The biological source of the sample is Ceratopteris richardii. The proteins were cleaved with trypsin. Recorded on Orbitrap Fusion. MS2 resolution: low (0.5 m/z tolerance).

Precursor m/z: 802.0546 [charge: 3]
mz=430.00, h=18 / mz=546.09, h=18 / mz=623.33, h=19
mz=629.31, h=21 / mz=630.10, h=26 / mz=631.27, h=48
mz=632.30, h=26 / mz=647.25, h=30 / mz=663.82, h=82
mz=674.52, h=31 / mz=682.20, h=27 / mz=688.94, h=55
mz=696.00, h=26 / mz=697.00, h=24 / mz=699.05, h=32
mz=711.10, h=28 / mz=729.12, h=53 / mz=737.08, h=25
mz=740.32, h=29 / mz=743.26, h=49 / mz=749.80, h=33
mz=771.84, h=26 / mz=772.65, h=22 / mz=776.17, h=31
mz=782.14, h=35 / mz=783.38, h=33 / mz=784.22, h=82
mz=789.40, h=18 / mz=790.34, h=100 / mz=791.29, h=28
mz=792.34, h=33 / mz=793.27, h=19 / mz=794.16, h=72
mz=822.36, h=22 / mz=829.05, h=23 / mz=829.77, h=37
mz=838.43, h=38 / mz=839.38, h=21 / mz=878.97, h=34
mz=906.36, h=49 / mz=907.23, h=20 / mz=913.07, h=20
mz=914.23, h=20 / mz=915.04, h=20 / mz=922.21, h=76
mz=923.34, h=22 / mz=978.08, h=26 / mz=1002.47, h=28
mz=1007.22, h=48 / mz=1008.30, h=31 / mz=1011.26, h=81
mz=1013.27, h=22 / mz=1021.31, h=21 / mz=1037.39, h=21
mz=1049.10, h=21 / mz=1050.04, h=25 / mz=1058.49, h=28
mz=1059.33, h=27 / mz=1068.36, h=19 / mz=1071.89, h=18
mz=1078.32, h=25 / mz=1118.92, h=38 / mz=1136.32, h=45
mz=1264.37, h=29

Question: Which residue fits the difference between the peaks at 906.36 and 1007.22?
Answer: The peaks are 100.86 apart, matching threonine (T) with residue mass 101.05.

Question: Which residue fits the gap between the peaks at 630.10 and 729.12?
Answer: The gap comes to 99.02. The residue that fits is valine (V), residue mass 99.07.

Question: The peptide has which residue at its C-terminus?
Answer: The residue is arginine (R).

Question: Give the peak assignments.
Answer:
629.31 → y(5)
743.26 → y(6) +N
906.36 → y(7) +Y
1007.22 → y(8) +T
1078.32 → y(9) +A
838.43 → y(15)++
430.00 → b(5)
630.10 → b(7) +EA
729.12 → b(8) +V
914.23 → b(10) +AN
1013.27 → b(11) +V
663.82 → b(14)++ +QNA
699.05 → b(15)++ +A
749.80 → b(16)++ +T
1002.47 → b(20)++
711.10 → b(8)-H2O
822.36 → b(17)-H2O++
1050.04 → b(21)-H2O++
907.23 → y(7) M+1
1008.30 → y(8) M+1

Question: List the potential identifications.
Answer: AGDADEAVANVQNAATYNNNLLR
Chance of being right: 99%